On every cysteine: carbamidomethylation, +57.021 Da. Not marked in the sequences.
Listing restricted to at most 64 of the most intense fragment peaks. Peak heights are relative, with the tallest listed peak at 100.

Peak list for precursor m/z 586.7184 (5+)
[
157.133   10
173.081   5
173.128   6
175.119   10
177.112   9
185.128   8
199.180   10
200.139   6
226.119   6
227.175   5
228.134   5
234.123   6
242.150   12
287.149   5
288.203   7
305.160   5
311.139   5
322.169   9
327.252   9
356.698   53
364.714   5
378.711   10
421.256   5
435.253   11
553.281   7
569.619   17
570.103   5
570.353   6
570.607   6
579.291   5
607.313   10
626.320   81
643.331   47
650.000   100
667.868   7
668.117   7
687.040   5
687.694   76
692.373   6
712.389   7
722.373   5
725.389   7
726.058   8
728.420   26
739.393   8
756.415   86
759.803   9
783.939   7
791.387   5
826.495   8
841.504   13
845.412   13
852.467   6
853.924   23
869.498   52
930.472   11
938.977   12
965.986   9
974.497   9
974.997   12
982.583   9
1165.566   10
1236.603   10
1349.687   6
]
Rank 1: NFRPQIIIAGISCYSRLLDYARFR, probability 0.90
Modified residues: only the fixed ones
Molecular formula: C133H209N39O34S
Calculated monoisotopic mass: 2928.5545 Da
Error: +0.4 ppm
Explained intensity: 80%
Bond coverage: 9 of 23
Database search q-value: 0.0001
Organism: Drosophila melanogaster
Observed mass: 2928.556 Da
Residues the ladder does not order: N1-Q5, S12-D19, Y20-F23
Peak assignments: 157.133 int(IA-CO); 175.119 y(1); 185.128 int(IA); 199.180 int(II-CO); 226.119 int(PQ); 227.175 int(II); 234.123 a(2); 242.150 int(QI); 305.160 y(2)-NH3; 322.169 b(5)^2; 356.698 y(5)^2; 378.711 b(6)^2; 435.253 b(7)^2; 569.619 y(13)^3; 607.313 y(14)^3; 626.320 y(15)^3; 643.331 b(5); 650.000 y(16)^3; 687.694 y(17)^3; 712.389 y(5); 725.389 y(18)^3; 728.420 a(6); 739.393 b(6)-NH3; 756.415 b(6); 841.504 a(7); 845.412 y(13)-NH3^2; 852.467 b(7)-NH3; 853.924 y(13)^2; 869.498 b(7); 938.977 y(15)^2; 965.986 y(16)-NH3^2; 974.497 y(16)^2; 974.997 y(16)^2 M+1; 982.583 b(8)

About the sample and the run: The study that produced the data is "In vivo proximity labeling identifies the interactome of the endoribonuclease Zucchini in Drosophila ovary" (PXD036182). The sample originates from Drosophila melanogaster. The sample: material: ovary; genotype: transgenic Zucchini-TurboID; treatment: bait: Zucchini-TurboID; extract: streptavidin-enriched biotinylated peptides. Peptides were generated by digestion with trypsin. The measurements used Orbitrap Eclipse as the mass spectrometer and HCD for fragmentation.